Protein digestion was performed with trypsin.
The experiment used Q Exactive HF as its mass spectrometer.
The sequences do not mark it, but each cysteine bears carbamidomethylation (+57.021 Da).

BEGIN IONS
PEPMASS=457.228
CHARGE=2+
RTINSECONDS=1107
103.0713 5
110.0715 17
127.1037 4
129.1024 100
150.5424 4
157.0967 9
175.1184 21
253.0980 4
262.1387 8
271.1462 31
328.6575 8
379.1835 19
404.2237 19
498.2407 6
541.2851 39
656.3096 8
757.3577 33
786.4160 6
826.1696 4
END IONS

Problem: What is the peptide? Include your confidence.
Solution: GVTDHTQR (very strong)

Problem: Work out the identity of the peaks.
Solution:
a_2+	129.1024
y_4+	541.2851
y_6+	757.3577
y_4++	271.1462
y_1+	175.1184
y_6++	379.1835
y_3+	404.2237
imm(H)	110.0715
b_2+	157.0967
y_5++	328.6575
y_4-H2O++	262.1387
y_5+	656.3096

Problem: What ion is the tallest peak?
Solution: The ion at m/z 129.1024 is a_2+, corresponding to the first 2 residues (GV), charge 1+, minus CO.

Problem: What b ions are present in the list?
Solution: b2.

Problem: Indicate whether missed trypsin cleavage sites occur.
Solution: No.

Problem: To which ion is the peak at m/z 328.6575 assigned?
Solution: Ion: y_5++. m/z: 328.6575. Corresponds to the last 5 residues (DHTQR), charge 2+.